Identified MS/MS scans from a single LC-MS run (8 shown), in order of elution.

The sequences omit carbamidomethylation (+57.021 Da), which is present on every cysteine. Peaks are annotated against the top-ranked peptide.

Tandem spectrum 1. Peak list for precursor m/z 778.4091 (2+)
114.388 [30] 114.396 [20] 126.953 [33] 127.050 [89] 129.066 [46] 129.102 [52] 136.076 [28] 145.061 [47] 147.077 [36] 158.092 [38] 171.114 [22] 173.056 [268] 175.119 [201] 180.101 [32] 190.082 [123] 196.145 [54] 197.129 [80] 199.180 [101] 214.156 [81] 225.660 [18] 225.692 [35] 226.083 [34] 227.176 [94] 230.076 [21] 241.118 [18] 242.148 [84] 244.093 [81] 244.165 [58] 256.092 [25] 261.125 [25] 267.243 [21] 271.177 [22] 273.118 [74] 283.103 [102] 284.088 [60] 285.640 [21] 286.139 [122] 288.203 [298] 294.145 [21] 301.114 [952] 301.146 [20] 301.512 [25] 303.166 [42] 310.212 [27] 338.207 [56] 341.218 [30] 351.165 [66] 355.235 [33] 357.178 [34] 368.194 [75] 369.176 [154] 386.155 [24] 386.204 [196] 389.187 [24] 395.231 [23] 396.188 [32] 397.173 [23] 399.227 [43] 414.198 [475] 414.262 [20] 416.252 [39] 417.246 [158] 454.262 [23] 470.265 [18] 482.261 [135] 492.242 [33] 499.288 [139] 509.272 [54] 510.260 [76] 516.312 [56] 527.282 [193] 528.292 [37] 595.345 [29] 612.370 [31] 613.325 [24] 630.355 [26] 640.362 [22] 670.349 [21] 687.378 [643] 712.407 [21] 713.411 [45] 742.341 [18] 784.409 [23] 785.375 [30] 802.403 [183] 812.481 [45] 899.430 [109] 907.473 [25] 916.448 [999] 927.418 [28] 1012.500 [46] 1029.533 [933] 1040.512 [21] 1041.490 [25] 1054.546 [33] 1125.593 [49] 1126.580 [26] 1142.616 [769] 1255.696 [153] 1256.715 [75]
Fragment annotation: 145.061 -> a2; 158.092 -> y1-NH3; 173.056 -> b2; 175.119 -> y1; 199.180 -> int. IL-CO; 214.156 -> int. QI-CO; 227.176 -> int. IL; 230.076 -> int. ND; 242.148 -> int. QI; 244.093 -> int. DQ; 271.177 -> y2-NH3; 273.118 -> a3; 283.103 -> b3-H2O; 284.088 -> b3-NH3; 288.203 -> y2; 301.114 -> b3; 341.218 -> int. LIN; 355.235 -> int. QIL; 357.178 -> int. DQI; 386.204 -> a4; 396.188 -> b4-H2O; 397.173 -> b4-NH3; 414.198 -> b4; 417.246 -> y3; 470.265 -> int. DQIL; 499.288 -> y4-NH3; 509.272 -> b5-H2O; 510.260 -> b5-NH3; 516.312 -> y4; 527.282 -> b5; 612.370 -> a6; 613.325 -> y5-NH3; 630.355 -> y5; 640.362 -> b6; 670.349 -> y6-NH3; 687.378 -> y6; 785.375 -> y7-NH3; 802.403 -> y7; 899.430 -> y8-NH3; 916.448 -> y8; 1012.500 -> y9-NH3; 1029.533 -> y9; 1125.593 -> y10-NH3; 1142.616 -> y10; 1255.696 -> y11
Hits:
  GDQILINDGNVELR 0.99
Precursor mass error: +2.2 ppm
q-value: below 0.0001
Observed mass: 1554.804 Da

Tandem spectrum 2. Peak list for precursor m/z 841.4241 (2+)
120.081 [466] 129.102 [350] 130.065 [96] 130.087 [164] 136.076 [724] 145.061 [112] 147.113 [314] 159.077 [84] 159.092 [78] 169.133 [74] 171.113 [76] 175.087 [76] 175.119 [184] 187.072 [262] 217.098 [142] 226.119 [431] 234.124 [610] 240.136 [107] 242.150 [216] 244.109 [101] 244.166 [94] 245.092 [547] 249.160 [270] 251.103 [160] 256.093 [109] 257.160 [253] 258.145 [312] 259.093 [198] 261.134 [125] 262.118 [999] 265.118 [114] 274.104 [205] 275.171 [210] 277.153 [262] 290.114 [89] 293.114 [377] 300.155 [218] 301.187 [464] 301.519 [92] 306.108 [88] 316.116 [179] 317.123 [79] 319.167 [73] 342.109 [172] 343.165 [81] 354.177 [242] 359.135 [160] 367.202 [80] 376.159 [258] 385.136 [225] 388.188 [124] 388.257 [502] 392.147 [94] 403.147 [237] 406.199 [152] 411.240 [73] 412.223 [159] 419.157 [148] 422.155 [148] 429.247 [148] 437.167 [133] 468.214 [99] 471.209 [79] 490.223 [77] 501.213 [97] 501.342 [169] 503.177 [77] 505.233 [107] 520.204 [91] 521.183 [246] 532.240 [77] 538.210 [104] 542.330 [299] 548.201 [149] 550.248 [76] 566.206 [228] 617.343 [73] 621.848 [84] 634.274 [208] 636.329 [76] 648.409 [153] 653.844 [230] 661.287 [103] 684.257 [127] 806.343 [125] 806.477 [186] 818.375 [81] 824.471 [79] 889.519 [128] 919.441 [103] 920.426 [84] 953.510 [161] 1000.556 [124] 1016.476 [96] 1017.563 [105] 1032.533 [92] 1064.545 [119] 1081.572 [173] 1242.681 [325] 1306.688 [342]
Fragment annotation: 120.081 -> imm(F); 129.102 -> y1-H2O; 130.087 -> y1-NH3; 147.113 -> y1; 234.124 -> a2; 244.109 -> b2-H2O; 245.092 -> b2-NH3; 257.160 -> y2-H2O; 258.145 -> y2-NH3; 262.118 -> b2; 275.171 -> y2; 354.177 -> int. PQQ; 359.135 -> b3-NH3; 376.159 -> b3; 388.257 -> y3; 501.213 -> int. PQQM(ox); 501.342 -> y4; 621.848 -> y11-CH4SO++; 648.409 -> y5; 653.844 -> y11++; 806.477 -> y7; 889.519 -> y8-CH4SO; 953.510 -> y8; 1064.545 -> y9-NH3; 1081.572 -> y9; 1242.681 -> y11-CH4SO; 1306.688 -> y11
Hits:
  NFNPQQM(ox)SAFILQK 0.99
Precursor mass error: +2.5 ppm
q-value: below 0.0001
Observed mass: 1680.834 Da

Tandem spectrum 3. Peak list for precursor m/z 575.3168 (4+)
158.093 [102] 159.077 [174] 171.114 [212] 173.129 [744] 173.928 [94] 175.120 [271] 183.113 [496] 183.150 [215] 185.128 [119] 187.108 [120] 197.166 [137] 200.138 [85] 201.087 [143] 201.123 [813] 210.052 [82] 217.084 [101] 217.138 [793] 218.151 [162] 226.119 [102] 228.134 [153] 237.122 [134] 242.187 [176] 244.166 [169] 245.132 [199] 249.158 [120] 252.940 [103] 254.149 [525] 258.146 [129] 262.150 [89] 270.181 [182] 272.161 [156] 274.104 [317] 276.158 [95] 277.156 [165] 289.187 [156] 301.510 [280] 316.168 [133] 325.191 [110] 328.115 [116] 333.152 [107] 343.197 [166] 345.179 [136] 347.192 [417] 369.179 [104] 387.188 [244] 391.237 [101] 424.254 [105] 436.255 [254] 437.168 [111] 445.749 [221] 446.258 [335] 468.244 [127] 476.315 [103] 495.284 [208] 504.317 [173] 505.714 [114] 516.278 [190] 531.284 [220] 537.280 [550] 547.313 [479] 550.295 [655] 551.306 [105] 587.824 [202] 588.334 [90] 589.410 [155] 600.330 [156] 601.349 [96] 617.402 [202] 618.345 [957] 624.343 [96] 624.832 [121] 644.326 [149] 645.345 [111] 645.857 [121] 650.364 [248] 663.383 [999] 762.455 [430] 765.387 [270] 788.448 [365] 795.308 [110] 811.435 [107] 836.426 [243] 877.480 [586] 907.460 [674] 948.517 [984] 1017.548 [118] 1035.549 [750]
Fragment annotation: 258.146 -> y2-H2O; 276.158 -> y2; 347.192 -> y3; 391.237 -> b3; 446.258 -> y4; 504.317 -> b4; 547.313 -> y5; 589.410 -> a5; 600.330 -> y6-H2O; 617.402 -> b5; 618.345 -> y6; 788.448 -> y8
Hits:
  KVYLIDDKTDYGVGLATVAEK 0.90
Precursor mass error: +9.8 ppm
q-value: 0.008
Observed mass: 2297.238 Da

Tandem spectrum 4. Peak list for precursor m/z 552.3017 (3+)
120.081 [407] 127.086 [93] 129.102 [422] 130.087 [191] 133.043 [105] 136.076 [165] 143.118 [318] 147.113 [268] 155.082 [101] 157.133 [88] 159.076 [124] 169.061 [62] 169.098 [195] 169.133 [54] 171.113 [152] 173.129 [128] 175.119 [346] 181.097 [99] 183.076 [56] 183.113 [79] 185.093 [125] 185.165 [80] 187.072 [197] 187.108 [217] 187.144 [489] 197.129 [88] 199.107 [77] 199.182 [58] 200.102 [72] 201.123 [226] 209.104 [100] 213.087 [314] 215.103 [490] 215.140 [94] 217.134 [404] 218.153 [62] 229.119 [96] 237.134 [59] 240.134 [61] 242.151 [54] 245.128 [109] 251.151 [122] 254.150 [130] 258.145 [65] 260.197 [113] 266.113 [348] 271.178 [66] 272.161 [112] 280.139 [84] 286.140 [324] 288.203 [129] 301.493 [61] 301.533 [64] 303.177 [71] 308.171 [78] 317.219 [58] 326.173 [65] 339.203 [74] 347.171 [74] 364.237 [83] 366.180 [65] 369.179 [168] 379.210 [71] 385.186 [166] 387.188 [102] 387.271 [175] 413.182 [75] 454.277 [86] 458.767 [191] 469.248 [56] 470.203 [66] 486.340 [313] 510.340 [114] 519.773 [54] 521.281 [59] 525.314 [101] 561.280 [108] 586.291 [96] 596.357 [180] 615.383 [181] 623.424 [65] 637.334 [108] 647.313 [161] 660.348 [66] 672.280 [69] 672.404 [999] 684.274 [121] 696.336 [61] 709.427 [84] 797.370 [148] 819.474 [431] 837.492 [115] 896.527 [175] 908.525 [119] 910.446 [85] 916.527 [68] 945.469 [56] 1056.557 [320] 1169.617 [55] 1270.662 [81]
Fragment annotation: 129.102 -> y1-H2O; 130.087 -> y1-NH3; 133.043 -> imm(C(cam)); 147.113 -> y1; 187.108 -> a2; 187.144 -> y3++; 215.103 -> b2; 254.150 -> int. AVT-H2O; 258.145 -> a3; 260.197 -> y2; 272.161 -> int. AVT; 286.140 -> b3; 364.237 -> int. LHI; 366.180 -> int. DLH; 387.188 -> int. DAVT; 510.340 -> y4; 519.773 -> y9-H2O++; 623.424 -> y5; 896.527 -> y8; 1056.557 -> y9
Hits:
  VDAVTICGTDLHIIK 0.99
Precursor mass error: +4.4 ppm
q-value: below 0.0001
Observed mass: 1653.883 Da
Looks chimeric with: EGPFGEVVLR, charge 2, m/z 551.80; its peaks: 175.119 -> y1; 187.072 -> b2; 288.203 -> y2; 387.271 -> y3; 486.340 -> y4; 615.383 -> y5; 672.404 -> y6; 819.474 -> y7; 916.527 -> y8

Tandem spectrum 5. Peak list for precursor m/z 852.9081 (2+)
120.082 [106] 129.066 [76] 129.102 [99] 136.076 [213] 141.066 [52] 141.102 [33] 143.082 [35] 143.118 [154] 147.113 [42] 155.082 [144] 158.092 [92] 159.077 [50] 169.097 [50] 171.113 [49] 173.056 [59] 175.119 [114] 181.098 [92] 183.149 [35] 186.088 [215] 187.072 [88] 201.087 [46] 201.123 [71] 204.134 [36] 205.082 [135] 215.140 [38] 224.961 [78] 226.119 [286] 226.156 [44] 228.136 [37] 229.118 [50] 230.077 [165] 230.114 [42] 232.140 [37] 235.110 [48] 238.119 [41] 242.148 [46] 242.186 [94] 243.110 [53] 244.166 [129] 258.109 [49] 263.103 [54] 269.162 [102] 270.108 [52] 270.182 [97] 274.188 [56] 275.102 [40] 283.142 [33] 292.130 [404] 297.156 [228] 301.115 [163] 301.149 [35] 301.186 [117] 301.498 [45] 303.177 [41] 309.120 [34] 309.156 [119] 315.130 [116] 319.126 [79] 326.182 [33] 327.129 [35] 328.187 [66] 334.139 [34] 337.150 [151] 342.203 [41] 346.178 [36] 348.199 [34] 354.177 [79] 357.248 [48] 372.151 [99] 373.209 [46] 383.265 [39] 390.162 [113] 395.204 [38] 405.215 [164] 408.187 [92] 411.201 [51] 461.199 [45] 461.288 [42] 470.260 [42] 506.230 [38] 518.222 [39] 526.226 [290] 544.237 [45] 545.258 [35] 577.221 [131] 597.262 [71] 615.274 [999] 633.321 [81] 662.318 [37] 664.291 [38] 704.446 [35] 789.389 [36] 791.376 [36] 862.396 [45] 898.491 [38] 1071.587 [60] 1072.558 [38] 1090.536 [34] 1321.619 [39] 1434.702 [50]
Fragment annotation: 136.076 -> imm(Y); 186.088 -> int. AGG; 187.072 -> y2-H2O; 205.082 -> y2; 226.119 -> int. PGA; 230.077 -> int. GGD; 230.114 -> int. SAA; 275.102 -> b2-NH3; 292.130 -> b2; 297.156 -> int. PGAA; 301.115 -> y4-H2O; 319.126 -> y4; 328.187 -> int. LDV; 342.203 -> int. LLD; 354.177 -> int. PGAAG; 372.151 -> y5-H2O; 390.162 -> y5; 405.215 -> b3; 411.201 -> int. PGAAGG; 461.199 -> y6; 470.260 -> int. QLLD; 518.222 -> y7; 597.262 -> y8-H2O; 615.274 -> y8; 633.321 -> b5; 1090.536 -> b10
Hits:
  YQLLDVSAAEPGAAGGDA 0.99
Precursor mass error: +0.8 ppm
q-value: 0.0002
Observed mass: 1703.802 Da

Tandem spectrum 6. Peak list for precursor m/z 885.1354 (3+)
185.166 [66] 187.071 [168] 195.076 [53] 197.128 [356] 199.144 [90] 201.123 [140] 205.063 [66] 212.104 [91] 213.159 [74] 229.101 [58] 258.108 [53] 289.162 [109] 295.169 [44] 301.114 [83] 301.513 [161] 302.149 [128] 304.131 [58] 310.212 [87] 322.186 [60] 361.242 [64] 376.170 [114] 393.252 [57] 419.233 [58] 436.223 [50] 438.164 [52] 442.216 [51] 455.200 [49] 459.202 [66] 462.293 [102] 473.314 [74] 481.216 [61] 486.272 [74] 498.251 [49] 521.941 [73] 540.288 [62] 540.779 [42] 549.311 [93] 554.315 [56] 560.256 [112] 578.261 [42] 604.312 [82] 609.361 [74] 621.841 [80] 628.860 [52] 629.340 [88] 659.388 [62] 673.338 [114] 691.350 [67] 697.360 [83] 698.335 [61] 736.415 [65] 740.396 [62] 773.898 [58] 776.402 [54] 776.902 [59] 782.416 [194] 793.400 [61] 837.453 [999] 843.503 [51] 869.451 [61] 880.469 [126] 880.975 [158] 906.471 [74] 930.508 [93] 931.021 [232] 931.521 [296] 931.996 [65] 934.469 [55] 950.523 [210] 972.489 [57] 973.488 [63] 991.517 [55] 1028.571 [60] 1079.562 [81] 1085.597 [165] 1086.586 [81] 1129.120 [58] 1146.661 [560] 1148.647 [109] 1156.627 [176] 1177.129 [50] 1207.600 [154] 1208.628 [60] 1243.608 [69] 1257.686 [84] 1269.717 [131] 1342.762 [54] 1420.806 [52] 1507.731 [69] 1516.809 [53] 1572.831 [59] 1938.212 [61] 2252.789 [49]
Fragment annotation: 187.071 -> b2; 301.114 -> b3; 302.149 -> int. PGF; 310.212 -> int. PVI; 322.186 -> int. ALH; 361.242 -> y3; 376.170 -> int. PMF; 419.233 -> y7++; 438.164 -> b5-NH3; 462.293 -> y4; 481.216 -> int. HNTQ; 486.272 -> int. PGFLA; 578.261 -> int. PMFTT; 609.361 -> y5; 628.860 -> y11-H2O++; 629.340 -> y11-NH3++; 691.350 -> int. PMFTTL; 740.396 -> y6; 837.453 -> y7; 869.451 -> y15-NH3++; 950.523 -> y8; 1146.661 -> y10; 1177.129 -> y21++; 1257.686 -> y11-NH3; 1507.731 -> b14
Hits:
  GENPGFLALHNTQQPVIPMFTTLK 0.90
Precursor mass error: +4.1 ppm
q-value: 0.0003
Observed mass: 2652.384 Da

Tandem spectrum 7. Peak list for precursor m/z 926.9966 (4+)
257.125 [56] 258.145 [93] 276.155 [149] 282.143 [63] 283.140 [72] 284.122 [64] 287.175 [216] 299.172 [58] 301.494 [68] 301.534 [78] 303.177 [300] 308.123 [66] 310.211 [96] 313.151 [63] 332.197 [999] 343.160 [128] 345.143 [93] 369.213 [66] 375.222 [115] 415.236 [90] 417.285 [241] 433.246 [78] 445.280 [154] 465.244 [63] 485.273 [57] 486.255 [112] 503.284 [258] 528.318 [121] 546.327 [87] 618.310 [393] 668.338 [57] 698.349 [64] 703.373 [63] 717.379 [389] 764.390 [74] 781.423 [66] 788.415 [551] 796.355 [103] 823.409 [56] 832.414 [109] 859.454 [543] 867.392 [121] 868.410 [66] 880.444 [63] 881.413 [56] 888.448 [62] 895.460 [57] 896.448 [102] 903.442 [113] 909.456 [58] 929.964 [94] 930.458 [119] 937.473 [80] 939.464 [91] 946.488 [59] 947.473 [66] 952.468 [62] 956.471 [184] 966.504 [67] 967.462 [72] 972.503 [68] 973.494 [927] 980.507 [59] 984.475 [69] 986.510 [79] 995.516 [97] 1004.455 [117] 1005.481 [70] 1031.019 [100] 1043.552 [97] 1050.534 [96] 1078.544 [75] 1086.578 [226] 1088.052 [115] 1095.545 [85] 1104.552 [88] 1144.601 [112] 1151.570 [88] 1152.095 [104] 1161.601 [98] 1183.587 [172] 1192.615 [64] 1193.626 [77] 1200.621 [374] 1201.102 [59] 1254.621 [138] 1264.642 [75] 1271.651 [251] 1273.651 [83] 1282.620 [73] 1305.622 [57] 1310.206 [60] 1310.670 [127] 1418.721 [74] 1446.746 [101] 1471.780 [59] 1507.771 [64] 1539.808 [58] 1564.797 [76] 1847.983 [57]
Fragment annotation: 257.125 -> int. NAA; 258.145 -> y2-H2O; 276.155 -> y2; 283.140 -> int. GPQ; 299.172 -> int. LAN; 313.151 -> int. PQS; 332.197 -> b3; 343.160 -> int. LDN; 369.213 -> int. TIGP; 375.222 -> y3; 417.285 -> a4; 445.280 -> b4; 485.273 -> y4-H2O; 486.255 -> y4-NH3; 503.284 -> y4; 528.318 -> b5-H2O; 546.327 -> b5; 618.310 -> y5; 717.379 -> y6; 788.415 -> y7; 859.454 -> y8; 956.471 -> y9-NH3; 973.494 -> y9; 1086.578 -> y10; 1152.095 -> b22-H2O++; 1183.587 -> y11-NH3; 1200.621 -> y11; 1254.621 -> y12-NH3; 1271.651 -> y12; 1310.206 -> b25++; 1310.670 -> b12; 1471.780 -> y14; 1539.808 -> b14
Hits:
  FALITLDNGLDHTKPTTIGPQSLANLNAAVDQVEK 0.99
Precursor mass error: +4.1 ppm
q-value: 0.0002
Observed mass: 3703.957 Da

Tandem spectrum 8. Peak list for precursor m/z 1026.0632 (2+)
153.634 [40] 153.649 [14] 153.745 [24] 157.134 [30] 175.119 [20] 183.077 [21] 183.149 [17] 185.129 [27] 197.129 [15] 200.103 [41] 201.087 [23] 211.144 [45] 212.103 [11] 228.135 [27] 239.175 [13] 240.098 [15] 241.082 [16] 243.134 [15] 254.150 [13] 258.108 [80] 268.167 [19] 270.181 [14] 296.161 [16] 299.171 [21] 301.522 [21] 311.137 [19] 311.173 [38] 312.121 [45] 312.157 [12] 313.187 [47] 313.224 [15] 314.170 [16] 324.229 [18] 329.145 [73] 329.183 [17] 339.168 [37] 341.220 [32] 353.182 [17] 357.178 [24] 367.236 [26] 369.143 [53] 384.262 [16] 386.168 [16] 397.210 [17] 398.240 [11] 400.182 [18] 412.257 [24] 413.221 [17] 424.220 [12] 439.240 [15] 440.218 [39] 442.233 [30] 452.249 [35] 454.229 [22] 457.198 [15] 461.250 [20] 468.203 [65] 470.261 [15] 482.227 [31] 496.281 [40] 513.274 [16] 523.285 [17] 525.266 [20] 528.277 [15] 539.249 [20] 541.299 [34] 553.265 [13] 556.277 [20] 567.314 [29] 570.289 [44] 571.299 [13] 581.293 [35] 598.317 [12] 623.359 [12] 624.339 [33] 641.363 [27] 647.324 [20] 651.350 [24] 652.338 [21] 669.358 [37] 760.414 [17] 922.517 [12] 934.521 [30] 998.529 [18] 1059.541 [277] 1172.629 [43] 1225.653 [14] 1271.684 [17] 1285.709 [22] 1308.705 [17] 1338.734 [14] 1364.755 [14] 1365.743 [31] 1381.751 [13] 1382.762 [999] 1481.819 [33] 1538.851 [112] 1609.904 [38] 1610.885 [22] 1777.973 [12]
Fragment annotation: 157.134 -> a2; 175.119 -> y1; 183.077 -> int. EA-H2O; 183.149 -> int. PL-CO; 185.129 -> b2; 197.129 -> int. VP; 200.103 -> int. AQ; 201.087 -> int. EA; 211.144 -> int. PL; 228.135 -> int. AGV; 240.098 -> int. QE-H2O; 254.150 -> int. GVP; 258.108 -> int. QE; 296.161 -> b3-NH3; 311.137 -> int. AQE-H2O; 313.187 -> b3; 324.229 -> int. PLI; 329.145 -> int. AQE; 357.178 -> int. EAGV; 367.236 -> int. GVPL; 386.168 -> int. QEAG; 400.182 -> int. AQEA; 413.221 -> int. IPMA; 424.220 -> b4-H2O; 442.233 -> b4; 461.250 -> y4; 553.265 -> b6-NH3; 570.289 -> b6; 623.359 -> int. PLIPMA; 641.363 -> a7; 647.324 -> y5; 651.350 -> b7-H2O; 652.338 -> b7-NH3; 669.358 -> b7; 760.414 -> y6; 1059.541 -> y9; 1172.629 -> y10; 1285.709 -> y11; 1364.755 -> y12-H2O; 1365.743 -> y12-NH3; 1382.762 -> y12; 1481.819 -> y13; 1538.851 -> y14; 1609.904 -> y15
Hits:
  LAQEAGVPLIPMALWGTQR 0.99
Precursor mass error: +4.1 ppm
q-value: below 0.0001
Observed mass: 2050.112 Da

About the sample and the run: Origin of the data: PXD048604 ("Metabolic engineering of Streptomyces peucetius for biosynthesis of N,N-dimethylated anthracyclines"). Organism of origin: Streptomyces peucetius subsp. caesius. The protease here was trypsin. Instrument: Q Exactive HF (fragmentation by HCD).